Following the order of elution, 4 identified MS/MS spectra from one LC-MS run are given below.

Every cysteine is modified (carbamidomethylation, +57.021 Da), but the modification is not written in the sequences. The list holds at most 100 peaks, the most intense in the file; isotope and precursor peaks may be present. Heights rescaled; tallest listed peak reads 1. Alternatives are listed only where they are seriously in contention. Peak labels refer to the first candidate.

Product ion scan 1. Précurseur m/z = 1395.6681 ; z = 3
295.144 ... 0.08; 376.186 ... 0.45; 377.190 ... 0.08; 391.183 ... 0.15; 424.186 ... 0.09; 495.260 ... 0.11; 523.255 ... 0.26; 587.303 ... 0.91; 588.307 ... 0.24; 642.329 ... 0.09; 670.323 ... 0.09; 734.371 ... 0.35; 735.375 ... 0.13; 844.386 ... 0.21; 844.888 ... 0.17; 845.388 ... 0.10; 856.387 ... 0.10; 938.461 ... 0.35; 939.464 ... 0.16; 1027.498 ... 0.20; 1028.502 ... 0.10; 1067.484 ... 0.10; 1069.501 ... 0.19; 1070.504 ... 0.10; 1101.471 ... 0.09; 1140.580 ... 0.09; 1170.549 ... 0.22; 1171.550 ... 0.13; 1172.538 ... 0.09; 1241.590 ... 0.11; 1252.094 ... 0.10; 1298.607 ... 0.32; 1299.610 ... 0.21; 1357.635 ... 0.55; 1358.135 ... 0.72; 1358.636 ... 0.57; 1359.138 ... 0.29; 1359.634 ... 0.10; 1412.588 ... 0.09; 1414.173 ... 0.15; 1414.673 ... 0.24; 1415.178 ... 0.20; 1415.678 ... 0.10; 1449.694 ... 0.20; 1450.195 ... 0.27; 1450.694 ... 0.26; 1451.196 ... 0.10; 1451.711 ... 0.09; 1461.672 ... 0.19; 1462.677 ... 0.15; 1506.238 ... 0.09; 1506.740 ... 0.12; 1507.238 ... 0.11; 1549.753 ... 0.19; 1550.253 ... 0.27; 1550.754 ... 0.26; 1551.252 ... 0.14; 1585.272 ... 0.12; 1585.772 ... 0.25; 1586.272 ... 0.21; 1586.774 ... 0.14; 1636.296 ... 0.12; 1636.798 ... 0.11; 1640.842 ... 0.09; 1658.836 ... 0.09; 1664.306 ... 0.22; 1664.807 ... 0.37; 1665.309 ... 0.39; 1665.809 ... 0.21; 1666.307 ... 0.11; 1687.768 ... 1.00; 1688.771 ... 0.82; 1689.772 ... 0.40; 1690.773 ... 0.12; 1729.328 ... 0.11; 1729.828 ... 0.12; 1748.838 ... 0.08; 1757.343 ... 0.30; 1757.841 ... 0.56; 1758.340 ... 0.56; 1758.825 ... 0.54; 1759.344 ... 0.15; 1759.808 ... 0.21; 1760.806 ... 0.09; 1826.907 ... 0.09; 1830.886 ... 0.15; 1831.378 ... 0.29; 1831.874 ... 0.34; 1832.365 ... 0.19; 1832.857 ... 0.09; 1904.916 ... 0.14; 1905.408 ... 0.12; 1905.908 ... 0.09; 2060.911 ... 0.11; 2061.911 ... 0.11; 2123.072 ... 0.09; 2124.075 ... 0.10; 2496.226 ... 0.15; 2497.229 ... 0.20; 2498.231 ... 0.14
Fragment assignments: int. FF 295.144, b3 376.186, b3 iso1 377.190, y3 391.183, int. EFF 424.186, a4 495.260, b4 523.255, y5 587.303, y5 iso1 588.307, a5 642.329, b5 670.323, y6 734.371, y6 iso1 735.375, y15^2 844.386, y15^2 iso1 844.888, y15^2 iso2 845.388, b7 856.387, y8 938.461, y8 iso1 939.464, b10-18 1067.484, y9 1069.501, y9 iso1 1070.504, y10 1170.549, y10 iso1 1171.550, y11 1241.590, y12 1298.607, y12 iso1 1299.610, y25^2 1357.635, y25^2 iso1 1358.135, y25^2 iso2 1358.636, y25^2 iso3 1359.138, y26^2 1414.173, y26^2 iso1 1414.673, y26^2 iso2 1415.178, y26^2 iso3 1415.678, y27^2 1449.694, y27^2 iso1 1450.195, y27^2 iso2 1450.694, y27^2 iso3 1451.196, y13 1461.672, y13 iso1 1462.677, y28^2 1506.238, y28^2 iso1 1506.740, y28^2 iso2 1507.238, y29^2 1549.753, y29^2 iso1 1550.253, y29^2 iso2 1550.754, y29^2 iso3 1551.252, y30^2 1585.272, y30^2 iso1 1585.772, y30^2 iso2 1586.272, y30^2 iso3 1586.774, y32^2 1664.306, y32^2 iso1 1664.807, y32^2 iso2 1665.309, y32^2 iso3 1665.809, y15 1687.768, y15 iso1 1688.771, y15 iso2 1689.772, y15 iso3 1690.773, y34-17^2 1748.838, y34^2 1757.343, y34^2 iso1 1757.841, y34^2 iso2 1758.340, y35^2 1830.886, y35^2 iso1 1831.378, y35^2 iso2 1831.874, y35^2 iso3 1832.365, y19 2060.911, y19 iso1 2061.911, b20 2123.072, b20 iso1 2124.075, b24 2496.226, b24 iso1 2497.229, b24 iso2 2498.231
Top candidate: FVEFFGEGTASLALPDRATIGNMAPEYGATMGFFPVDEK as its M+2 isotope, very high, 99%
Calculated monoisotopic mass: 4181.9755 Da
From protein: Aconitate hydratase (acnA, Q0K8F1)

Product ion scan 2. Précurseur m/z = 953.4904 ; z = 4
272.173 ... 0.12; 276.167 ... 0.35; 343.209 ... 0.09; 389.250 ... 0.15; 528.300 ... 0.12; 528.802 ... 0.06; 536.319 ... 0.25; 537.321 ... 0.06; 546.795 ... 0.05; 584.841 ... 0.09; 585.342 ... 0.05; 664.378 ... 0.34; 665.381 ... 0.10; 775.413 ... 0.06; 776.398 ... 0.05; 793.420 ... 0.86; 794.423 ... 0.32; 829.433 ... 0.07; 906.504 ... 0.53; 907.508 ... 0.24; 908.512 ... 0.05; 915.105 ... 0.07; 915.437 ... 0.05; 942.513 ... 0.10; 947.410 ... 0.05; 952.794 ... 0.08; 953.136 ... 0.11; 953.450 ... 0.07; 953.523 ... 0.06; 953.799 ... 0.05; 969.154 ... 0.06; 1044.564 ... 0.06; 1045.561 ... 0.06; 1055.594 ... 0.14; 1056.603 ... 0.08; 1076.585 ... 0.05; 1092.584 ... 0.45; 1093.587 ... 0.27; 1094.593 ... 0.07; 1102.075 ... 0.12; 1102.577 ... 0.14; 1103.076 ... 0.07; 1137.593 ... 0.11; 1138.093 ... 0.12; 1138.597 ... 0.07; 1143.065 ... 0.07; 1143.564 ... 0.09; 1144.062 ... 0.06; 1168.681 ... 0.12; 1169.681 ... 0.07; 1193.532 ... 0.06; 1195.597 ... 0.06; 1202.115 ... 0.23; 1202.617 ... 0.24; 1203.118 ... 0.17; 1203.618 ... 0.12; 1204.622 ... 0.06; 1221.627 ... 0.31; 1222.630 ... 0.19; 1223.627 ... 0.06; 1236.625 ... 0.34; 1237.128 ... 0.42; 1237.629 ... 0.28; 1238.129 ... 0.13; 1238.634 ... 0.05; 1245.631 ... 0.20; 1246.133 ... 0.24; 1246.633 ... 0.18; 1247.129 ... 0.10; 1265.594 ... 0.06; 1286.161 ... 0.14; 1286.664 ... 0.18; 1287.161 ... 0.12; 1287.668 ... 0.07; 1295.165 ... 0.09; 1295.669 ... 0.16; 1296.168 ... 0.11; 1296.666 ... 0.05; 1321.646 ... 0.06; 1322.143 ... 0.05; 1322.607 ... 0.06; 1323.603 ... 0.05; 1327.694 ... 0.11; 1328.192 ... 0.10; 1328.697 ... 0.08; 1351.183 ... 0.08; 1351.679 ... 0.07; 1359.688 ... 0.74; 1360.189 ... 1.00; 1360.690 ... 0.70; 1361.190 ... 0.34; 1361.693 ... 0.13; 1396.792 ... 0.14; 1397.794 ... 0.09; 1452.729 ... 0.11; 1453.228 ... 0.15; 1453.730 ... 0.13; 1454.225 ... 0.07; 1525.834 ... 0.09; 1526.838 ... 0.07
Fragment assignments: y2 276.167, y3 389.250, b9^2 528.300, b9^2 iso1 528.802, y4 536.319, y4 iso1 537.321, y8^2 546.795, b10^2 584.841, b10^2 iso1 585.342, y5 664.378, y5 iso1 665.381, y6-18 775.413, y6-17 776.398, y6 793.420, y6 iso1 794.423, y7 906.504, y7 iso1 907.508, y7 iso2 908.512, b8 942.513, b18^2 1044.564, b9 1055.594, b9 iso1 1056.603, y8 1092.584, y8 iso1 1093.587, y8 iso2 1094.593, b19^2 1102.075, b19^2 iso1 1102.577, b19^2 iso2 1103.076, b20^2 1137.593, b20^2 iso1 1138.093, b20^2 iso2 1138.597, y19^2 1143.065, y19^2 iso1 1143.564, y19^2 iso2 1144.062, b10 1168.681, b10 iso1 1169.681, b21^2 1202.115, b21^2 iso1 1202.617, b21^2 iso2 1203.118, b21^2 iso3 1203.618, y9 1221.627, y9 iso1 1222.630, y9 iso2 1223.627, b22-18^2 1236.625, b22-18^2 iso1 1237.128, b22-18^2 iso2 1237.629, b22-18^2 iso3 1238.129, b22^2 1245.631, b22^2 iso1 1246.133, b22^2 iso2 1246.633, b22^2 iso3 1247.129, b23-18^2 1286.161, b23-18^2 iso1 1286.664, b23-18^2 iso2 1287.161, b23-18^2 iso3 1287.668, b23^2 1295.165, b23^2 iso1 1295.669, b23^2 iso2 1296.168, b23^2 iso3 1296.666, y22^2 1321.646, y22^2 iso1 1322.143, b24-17^2 1351.183, b24-17^2 iso1 1351.679, b24^2 1359.688, b24^2 iso1 1360.189, b24^2 iso2 1360.690, b24^2 iso3 1361.190, b12 1396.792, b12 iso1 1397.794, b25^2 1452.729, b25^2 iso1 1453.228, b25^2 iso2 1453.730, b25^2 iso3 1454.225, b13 1525.834, b13 iso1 1526.838
Top candidate: LLLSRPDM(+15.99)LLLDEPTNHLDAESVEWLEQFLTR as its M+1 isotope, very high, 99%
Calculated monoisotopic mass: 3808.9346 Da
From protein: Energy-dependent translational throttle protein EttA (ettA, Q0K6E2)

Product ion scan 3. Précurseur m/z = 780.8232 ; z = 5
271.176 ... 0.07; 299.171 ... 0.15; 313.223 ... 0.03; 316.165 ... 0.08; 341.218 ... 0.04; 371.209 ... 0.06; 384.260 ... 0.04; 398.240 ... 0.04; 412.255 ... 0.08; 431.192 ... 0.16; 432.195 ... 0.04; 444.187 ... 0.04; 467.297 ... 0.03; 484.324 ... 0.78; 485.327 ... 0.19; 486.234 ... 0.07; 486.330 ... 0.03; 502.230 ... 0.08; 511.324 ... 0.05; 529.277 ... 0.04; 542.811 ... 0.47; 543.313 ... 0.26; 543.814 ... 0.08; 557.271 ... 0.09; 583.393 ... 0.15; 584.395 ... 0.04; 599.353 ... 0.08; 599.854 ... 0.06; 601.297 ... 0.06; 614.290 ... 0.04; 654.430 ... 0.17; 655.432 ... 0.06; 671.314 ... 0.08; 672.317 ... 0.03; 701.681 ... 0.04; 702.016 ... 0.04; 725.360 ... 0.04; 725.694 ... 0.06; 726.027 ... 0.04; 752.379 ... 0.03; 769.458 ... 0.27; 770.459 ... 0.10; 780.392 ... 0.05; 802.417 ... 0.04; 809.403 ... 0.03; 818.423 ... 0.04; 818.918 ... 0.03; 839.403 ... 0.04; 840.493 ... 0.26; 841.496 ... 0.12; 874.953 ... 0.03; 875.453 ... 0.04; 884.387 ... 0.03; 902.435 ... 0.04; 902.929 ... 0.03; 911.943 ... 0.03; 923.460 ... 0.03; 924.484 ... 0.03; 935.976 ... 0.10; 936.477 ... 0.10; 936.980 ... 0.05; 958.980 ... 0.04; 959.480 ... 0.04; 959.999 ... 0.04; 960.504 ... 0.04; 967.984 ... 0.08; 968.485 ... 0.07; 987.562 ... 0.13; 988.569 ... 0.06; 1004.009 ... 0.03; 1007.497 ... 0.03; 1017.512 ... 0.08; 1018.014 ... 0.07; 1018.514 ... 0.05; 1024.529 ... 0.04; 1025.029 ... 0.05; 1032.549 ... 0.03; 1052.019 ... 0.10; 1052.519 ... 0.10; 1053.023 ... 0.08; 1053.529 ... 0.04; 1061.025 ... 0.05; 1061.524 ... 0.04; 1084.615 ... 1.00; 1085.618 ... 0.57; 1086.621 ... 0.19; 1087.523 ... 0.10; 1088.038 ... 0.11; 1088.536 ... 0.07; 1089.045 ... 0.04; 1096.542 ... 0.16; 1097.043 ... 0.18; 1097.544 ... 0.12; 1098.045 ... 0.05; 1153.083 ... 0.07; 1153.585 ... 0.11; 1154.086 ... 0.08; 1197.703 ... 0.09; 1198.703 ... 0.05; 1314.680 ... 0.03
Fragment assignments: int. VAAG 299.171, int. PFA 316.165, int. LVAG 341.218, b3 371.209, int. PFAD 431.192, int. PFAD iso1 432.195, y4-17 467.297, y4 484.324, y4 iso1 485.327, b4 486.234, y4 iso2 486.330, int. PFADA 502.230, a5 529.277, y10^2 542.811, y10^2 iso1 543.313, y10^2 iso2 543.814, b5 557.271, y5 583.393, y5 iso1 584.395, y11^2 599.353, y11^2 iso1 599.854, int. PFADAV 601.297, b6 614.290, y6 654.430, y6 iso1 655.432, b7 671.314, b7 iso1 672.317, y7 769.458, y7 iso1 770.459, b9 839.403, y8 840.493, y8 iso1 841.496, b20^2 935.976, b20^2 iso1 936.477, b20^2 iso2 936.980, y9 987.562, y9 iso1 988.569, b11 1007.497, b21^2 1017.512, b21^2 iso1 1018.014, b21^2 iso2 1018.514, b22-18^2 1052.019, b22-18^2 iso1 1052.519, b22-18^2 iso2 1053.023, b22-18^2 iso3 1053.529, b22^2 1061.025, b22^2 iso1 1061.524, y10 1084.615, y10 iso1 1085.618, y10 iso2 1086.621, b23^2 1096.542, b23^2 iso1 1097.043, b23^2 iso2 1097.544, b23^2 iso3 1098.045, b24^2 1153.083, b24^2 iso1 1153.585, b24^2 iso2 1154.086, y11 1197.703, y11 iso1 1198.703
Top candidate: AWLDAGGPAPALVAGHSLGEYSALVAAGVIPFADAVPLVR as its M+1 isotope, very high, 99%
Calculated monoisotopic mass: 3898.0781 Da
From protein: Malonyl CoA-acyl carrier protein transacylase (fabD, Q0K8M0)

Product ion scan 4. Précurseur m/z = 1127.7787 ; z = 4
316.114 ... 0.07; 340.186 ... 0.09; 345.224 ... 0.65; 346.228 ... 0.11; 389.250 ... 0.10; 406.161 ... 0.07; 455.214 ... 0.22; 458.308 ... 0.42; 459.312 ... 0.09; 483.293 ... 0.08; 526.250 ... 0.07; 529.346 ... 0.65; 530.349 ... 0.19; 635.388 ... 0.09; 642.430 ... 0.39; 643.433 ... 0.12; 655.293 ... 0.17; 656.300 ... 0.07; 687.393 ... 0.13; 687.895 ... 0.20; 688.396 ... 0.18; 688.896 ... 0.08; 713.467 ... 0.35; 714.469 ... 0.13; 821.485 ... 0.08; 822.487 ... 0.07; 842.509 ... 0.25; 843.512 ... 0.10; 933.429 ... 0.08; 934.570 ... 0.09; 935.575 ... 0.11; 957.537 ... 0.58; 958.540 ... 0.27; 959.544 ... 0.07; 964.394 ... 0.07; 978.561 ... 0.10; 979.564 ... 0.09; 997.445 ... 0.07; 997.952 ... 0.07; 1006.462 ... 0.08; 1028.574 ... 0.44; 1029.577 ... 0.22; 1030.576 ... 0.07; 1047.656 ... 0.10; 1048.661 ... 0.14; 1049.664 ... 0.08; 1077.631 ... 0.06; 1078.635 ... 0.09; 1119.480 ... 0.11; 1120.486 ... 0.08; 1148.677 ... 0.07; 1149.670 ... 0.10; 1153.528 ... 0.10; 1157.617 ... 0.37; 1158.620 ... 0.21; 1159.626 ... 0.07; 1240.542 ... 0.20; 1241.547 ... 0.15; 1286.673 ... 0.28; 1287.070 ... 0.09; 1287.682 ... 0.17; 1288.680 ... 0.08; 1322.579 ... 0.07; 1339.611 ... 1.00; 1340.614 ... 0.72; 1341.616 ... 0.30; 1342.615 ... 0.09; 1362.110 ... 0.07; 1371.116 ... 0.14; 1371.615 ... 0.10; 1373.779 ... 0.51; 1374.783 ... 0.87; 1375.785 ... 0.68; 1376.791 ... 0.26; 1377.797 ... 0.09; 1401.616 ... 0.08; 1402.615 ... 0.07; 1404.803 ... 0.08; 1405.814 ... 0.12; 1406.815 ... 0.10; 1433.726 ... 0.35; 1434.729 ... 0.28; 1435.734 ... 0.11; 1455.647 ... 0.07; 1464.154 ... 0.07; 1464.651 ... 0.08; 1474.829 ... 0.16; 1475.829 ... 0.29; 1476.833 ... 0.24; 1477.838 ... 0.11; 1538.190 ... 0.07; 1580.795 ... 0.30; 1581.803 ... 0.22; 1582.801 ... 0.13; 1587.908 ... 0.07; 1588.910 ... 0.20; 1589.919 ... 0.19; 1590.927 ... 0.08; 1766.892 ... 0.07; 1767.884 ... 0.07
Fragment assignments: int. DAE 316.114, int. PEL 340.186, y3 345.224, y3 iso1 346.228, int. FEE 406.161, int. PELD 455.214, y4 458.308, y4 iso1 459.312, int. PELDA 526.250, y5 529.346, y5 iso1 530.349, y6 642.430, y6 iso1 643.433, int. PELDAE 655.293, int. PELDAE iso1 656.300, y7 713.467, y7 iso1 714.469, y8 842.509, y8 iso1 843.512, y9 957.537, y9 iso1 958.540, y9 iso2 959.544, b7 964.394, b16^2 997.445, b16^2 iso1 997.952, y10 1028.574, y10 iso1 1029.577, y10 iso2 1030.576, y11 1157.617, y11 iso1 1158.620, y11 iso2 1159.626, b9 1240.542, b9 iso1 1241.547, b10-17 1322.579, b10 1339.611, b10 iso1 1340.614, b10 iso2 1341.616, b10 iso3 1342.615, y13 1433.726, y13 iso1 1434.729, y13 iso2 1435.734, y14 1580.795, y14 iso1 1581.803, y14 iso2 1582.801
Top candidate: WFDTNYHYLVPELDAETTFDGGPAWFFEEADEALALGLR as its M+2 isotope, very high, 99%
Calculated monoisotopic mass: 4505.0804 Da
From protein: 5-methyltetrahydropteroyltriglutamate--homocysteine methyltransferase (metE, Q0K0V6)

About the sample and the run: Derived from Cupriavidus necator H16. Experimental condition: strain: H16 (DSM 428); genome: GCA_000009285.2; material: whole cells; setting: chemostat steady state; medium: minimal medium, ammonium limitation (fructose carbon source); dilution rate: 0.20 per hour. Proteolytic enzyme: trypsin. Acquisition: HCD on Q Exactive HF.